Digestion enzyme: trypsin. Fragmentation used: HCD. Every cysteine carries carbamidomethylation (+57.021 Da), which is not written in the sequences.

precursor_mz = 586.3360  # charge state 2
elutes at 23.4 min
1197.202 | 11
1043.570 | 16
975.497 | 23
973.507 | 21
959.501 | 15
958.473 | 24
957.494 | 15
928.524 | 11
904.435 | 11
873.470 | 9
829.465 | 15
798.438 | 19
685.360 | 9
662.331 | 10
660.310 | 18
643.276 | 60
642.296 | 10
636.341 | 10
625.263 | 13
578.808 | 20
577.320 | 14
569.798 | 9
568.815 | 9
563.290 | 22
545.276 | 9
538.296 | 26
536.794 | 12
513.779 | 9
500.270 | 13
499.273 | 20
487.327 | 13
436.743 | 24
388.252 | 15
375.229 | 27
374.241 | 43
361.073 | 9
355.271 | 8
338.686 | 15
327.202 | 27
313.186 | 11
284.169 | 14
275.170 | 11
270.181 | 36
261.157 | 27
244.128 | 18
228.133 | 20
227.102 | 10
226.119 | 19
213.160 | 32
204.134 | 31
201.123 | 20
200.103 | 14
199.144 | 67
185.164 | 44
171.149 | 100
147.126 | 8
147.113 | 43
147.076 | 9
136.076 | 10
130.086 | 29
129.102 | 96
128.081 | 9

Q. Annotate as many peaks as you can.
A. y1 +K 147.113 | y2 +N 261.157 | y3 +L 374.241 | y4 +I 487.327 | y8 829.465 | y10 +DV 1043.570 | b2 +KD 244.128 | b7 685.360 | b8 +I 798.438 | y1-18 129.102 | y1-17 130.086 | y10-17^2 513.779 | b2-18 226.119 | b2-17 227.102

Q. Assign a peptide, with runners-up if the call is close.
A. KDVGGDIILNK - 99%

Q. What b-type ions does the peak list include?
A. b2, b7 and b8.

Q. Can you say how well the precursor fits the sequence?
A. Using the theoretical m/z of 586.3377, one obtains an error of -2.9 ppm.

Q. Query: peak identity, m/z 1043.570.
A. Peak at m/z 1043.570, assigned y10: the last 10 residues (DVGGDIILNK), charge 1+.